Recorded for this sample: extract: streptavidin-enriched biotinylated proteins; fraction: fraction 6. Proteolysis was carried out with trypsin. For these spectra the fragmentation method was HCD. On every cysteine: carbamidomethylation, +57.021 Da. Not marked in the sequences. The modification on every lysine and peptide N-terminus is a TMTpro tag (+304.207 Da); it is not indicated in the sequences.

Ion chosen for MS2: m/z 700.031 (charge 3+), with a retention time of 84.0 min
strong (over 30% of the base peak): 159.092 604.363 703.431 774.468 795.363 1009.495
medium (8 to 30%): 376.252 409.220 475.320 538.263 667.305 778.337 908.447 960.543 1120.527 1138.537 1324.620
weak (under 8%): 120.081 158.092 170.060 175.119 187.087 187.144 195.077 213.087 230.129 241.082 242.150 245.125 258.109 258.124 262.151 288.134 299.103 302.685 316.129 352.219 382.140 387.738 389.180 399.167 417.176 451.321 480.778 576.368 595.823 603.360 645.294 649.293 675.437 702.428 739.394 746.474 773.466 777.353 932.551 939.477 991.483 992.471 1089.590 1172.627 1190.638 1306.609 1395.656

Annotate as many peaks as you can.
774.468 is b5, 159.092 is W immonium, 604.363 is b3, 703.431 is b4, 1009.495 is y8, 795.363 is y6, 1138.537 is y9, 908.447 is y7, 667.305 is y5, 1324.620 is y10, 538.263 is y4, 475.320 is b2, 1120.527 is y9-H2O, 960.543 is b6, 409.220 is y3, 376.252 is b1, 778.337 is y6-NH3, 777.353 is y6-H2O, 175.119 is y1, 258.124 is internal-AW, 262.151 is y2, 1089.590 is b7, 399.167 is internal-WET-H2O, 316.129 is internal-WE, 1172.627 is b8-H2O, 120.081 is F immonium, 1306.609 is y10-H2O, 1395.656 is y11, 992.471 is y8-NH3, 675.437 is a4, 230.129 is internal-AW-CO, 576.368 is a3, 991.483 is y8-H2O, 932.551 is a6, 245.125 is y2-NH3, 258.109 is internal-QE, 1190.638 is b8, 649.293 is y5-H2O, 746.474 is a5, 389.180 is y6-H2O++, 158.092 is y1-NH3, 417.176 is internal-WET, 288.134 is internal-WE-CO, 242.150 is internal-LQ

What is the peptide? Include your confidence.
AVEVAWETLQEEFSR
Reliability: 99%

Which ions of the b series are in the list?
b1, b2, b3, b4, b5, b6, b7 and b8.

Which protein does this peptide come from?
Dynamin-like GTPase OPA1, mitochondrial (Opa1, P58281), residues 669 to 683 (shared; other genes: 1).

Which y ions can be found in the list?
y1, y2, y3, y4, y5, y6, y7, y8, y9, y10 and y11.